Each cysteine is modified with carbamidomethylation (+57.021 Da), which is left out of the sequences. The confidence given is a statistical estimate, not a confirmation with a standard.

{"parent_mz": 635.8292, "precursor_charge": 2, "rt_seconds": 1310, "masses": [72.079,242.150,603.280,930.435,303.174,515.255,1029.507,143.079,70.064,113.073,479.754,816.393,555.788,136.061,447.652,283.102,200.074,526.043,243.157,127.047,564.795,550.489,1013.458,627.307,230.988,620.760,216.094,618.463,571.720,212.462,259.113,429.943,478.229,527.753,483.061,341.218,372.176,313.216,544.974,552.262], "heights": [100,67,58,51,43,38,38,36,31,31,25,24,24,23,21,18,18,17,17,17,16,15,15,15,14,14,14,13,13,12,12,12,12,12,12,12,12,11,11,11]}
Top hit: AAVVNNVANDQR, 0.99
Modifications: none | Intensity explained: 55% | Bonds covered: 6 of 11 | Organism: Haloferax mediterranei | Specificity: one end was not made by the enzyme | Residues the ladder does not order: N6-V7, A8-D10, Q11-R12
Fragment assignments: 72.079 = Imm-V, 242.150 = b3, 603.280 = y5, 930.435 = y8, 303.174 = y2, 515.255 = y9^2, 1029.507 = y9, 143.079 = b2, 816.393 = y7, 555.788 = y10-H2O^2, 564.795 = y10^2, 627.307 = precursor-NH3^2, 341.218 = b4

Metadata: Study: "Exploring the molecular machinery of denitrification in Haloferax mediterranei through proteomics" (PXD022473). The biological source of the sample is Haloferax mediterranei ATCC 33500. The study characterises the membrane proteome of the haloarchaeon Haloferax mediterranei grown anaerobically with nitrate (denitrifying conditions). Membranes were solubilised with Triton X-100 into micelles, which were enriched for denitrification enzymes by two anion-exchange chromatography steps, and the crude extract and eluates were analysed by LC-MS/MS. Protein cleavage by trypsin. Fragmentation = CID.